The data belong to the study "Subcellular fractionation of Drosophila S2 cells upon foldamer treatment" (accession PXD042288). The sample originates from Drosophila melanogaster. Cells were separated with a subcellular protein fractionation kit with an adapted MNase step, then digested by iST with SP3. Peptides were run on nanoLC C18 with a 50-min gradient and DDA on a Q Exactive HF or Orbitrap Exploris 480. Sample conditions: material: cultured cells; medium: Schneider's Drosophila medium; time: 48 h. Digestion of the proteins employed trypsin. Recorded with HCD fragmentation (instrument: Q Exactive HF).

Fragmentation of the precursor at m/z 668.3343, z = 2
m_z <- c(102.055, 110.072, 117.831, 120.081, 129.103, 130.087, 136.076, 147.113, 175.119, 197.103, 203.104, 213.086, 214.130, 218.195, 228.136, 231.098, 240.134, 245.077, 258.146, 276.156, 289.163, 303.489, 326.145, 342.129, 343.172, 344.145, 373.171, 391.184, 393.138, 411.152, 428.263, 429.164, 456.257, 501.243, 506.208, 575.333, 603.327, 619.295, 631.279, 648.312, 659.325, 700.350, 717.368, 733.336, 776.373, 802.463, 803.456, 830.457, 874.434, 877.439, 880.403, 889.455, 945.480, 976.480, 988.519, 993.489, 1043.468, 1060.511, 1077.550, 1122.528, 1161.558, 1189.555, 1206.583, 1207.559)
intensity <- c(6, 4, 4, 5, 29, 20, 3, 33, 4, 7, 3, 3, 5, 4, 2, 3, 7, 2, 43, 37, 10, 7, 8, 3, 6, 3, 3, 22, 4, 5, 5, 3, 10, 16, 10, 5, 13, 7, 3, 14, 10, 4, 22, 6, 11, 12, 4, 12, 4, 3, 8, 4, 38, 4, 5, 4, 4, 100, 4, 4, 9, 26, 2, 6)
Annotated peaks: {"y1 +K": 147.113, "y2 +E": 276.156, "y3 +D": 391.184, "y4 +D": 506.208, "y5 +L": 619.295, "y6 +N": 733.336, "y7 +F": 880.403, "y8 +L": 993.489, "y9 +E": 1122.528, "b2 +GR": 214.130, "b3 +E": 343.172, "b4 +L": 456.257, "b5 +F": 603.327, "b6 +N": 717.368, "b7 +L": 830.457, "b8 +D": 945.480, "b9 +D": 1060.511, "b10 +E": 1189.555, "y1-H2O": 129.103, "y1-NH3": 130.087, "y2-H2O": 258.146, "y3-H2O": 373.171, "b2-NH3": 197.103, "b3-NH3": 326.145, "b6-NH3": 700.350, "b9-NH3": 1043.468, "a4": 428.263, "a5": 575.333, "a7": 802.463, "a10": 1161.558, "parent-H2O++": 659.325, "int(NL)": 228.136, "int(DE)": 245.077, "int(LDD)": 344.145, "E immonium": 102.055, "F immonium": 120.081}
Top hit: GRELFNLDDEK, near certain, 99%
PTMs: none | Chemical formula: C57H90N16O21 | Calculated monoisotopic mass: 1334.6466 Da | Precursor error: +5.5 ppm | Bonds covered: 9 of 10 | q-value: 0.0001 | From protein: Serine hydroxymethyltransferase (Shmt, Q9W457) | Protein positions: 155-165 | Species: Drosophila melanogaster | Observed mass: 1334.654 Da | Residues the ladder does not order: G1-R2
Likely co-fragmented peptide: EETSLQFPDNR, 2+, precursor 668.31. Ions: y1 175.119, y2 289.163, y4 501.243, y5 648.312, y6 776.373, y7 889.455, y8 976.480, y10 1206.583